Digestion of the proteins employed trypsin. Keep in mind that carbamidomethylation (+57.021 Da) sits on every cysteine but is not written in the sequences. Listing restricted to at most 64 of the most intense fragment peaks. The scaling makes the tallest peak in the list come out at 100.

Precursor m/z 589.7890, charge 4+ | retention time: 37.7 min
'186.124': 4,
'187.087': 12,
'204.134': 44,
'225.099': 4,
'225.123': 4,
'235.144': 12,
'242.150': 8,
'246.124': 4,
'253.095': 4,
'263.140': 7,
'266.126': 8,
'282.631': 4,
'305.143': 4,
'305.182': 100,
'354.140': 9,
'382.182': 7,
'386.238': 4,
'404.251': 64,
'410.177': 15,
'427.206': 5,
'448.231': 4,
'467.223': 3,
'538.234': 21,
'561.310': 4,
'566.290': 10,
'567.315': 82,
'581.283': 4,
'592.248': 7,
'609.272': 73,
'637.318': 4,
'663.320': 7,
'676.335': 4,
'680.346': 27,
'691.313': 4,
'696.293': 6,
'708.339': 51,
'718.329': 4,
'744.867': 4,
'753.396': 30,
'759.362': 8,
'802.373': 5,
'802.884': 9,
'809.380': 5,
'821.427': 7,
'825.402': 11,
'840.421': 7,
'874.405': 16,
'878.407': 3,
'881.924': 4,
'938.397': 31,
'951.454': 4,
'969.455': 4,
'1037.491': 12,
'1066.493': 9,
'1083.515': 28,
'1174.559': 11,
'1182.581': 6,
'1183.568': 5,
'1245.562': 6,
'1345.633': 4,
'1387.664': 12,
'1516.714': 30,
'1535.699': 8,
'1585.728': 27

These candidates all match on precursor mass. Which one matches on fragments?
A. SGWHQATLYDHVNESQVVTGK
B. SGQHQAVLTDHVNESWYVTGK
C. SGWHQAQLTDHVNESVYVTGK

SGQHQAVLTDHVNESWYVTGK, labeled B. Matched b and y ions per candidate: 4 for A, 23 for B and 6 for C.

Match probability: 0.99
Assignments:
  186.124 y2-H2O
  204.134 y2
  225.099 internal DH-CO
  235.144 internal YV-CO
  253.095 internal DH
  263.140 internal YV
  266.126 internal QH
  305.143 b6++
  305.182 y3
  354.140 internal TDH
  382.182 a4
  386.238 y4-H2O
  404.251 y4
  410.177 b4
  467.223 internal LTDH
  538.234 b5
  567.315 y5
  592.248 b6-NH3
  609.272 b6
  637.318 b12++
  680.346 a7
  691.313 b7-NH3
  708.339 b7
  718.329 b19+++
  753.396 y6
  759.362 y13-H2O++
  802.373 b15++
  821.427 b8
  840.421 y7
  951.454 y8-H2O
  969.455 y8
  1037.491 b10
  1066.493 y9-NH3
  1083.515 y9
  1174.559 b11
  1182.581 y10
  1387.664 b13
  1516.714 b14
  1535.699 y13
  1585.728 b15-H2O